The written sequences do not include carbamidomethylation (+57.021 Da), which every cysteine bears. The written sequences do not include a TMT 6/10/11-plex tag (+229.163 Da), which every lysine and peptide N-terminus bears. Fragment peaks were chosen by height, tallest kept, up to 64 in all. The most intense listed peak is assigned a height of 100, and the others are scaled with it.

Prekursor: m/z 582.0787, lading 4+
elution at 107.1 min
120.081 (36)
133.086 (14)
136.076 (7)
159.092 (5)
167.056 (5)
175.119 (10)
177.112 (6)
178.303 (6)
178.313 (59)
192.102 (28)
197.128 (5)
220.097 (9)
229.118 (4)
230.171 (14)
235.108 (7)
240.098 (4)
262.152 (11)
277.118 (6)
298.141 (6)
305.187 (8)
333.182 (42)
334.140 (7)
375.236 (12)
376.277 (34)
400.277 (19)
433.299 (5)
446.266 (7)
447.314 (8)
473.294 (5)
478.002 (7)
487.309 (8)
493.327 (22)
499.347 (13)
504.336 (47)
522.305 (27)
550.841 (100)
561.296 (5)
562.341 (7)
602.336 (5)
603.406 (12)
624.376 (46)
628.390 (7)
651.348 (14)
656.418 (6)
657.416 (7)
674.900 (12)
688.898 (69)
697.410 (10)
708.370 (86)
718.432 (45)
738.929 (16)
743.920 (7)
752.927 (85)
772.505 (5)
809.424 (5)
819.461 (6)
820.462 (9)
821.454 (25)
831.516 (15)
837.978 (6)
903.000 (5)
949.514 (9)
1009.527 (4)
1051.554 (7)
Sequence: GLVEKDFEQIGEFLSR (99%)
Elemental formula: C100[13C]8H171N23[15N]2O31
Monoisotopic mass: 2324.2782 Da
Bonds covered: 14 of 15
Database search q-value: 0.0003
Neutral mass: 2324.286 Da
Order not fixed by the main ion series: G1-L2
Labelled peaks: 550.841 b6++, 708.370 y6, 752.927 b9++, 688.898 b8++, 624.376 b7++, 120.081 imm(F), 522.305 y4, 821.454 y7, 493.327 b5++, 400.277 b2, 230.171 intact tag, 651.348 y5, 499.347 b3, 375.236 y3, 262.152 y2, 175.119 y1, 949.514 y8, 487.309 int(EK), 334.140 int(GEF), 628.390 b4, 743.920 b9-H2O++, 837.978 b11++, 277.118 int(FE), 473.294 int(KD), 602.336 int(EKD), 229.118 int(VE)

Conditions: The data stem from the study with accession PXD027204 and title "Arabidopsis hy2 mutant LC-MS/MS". Species sampled: Arabidopsis thaliana. Recorded for this sample: strain: Col-4; material: seedlings; genotype: wild type; medium: half-strength Murashige and Skoog, 1% sucrose, agar; fraction: 5. Cleavage enzyme: trypsin. Which instrument and fragmentation? Orbitrap Fusion Lumos and HCD.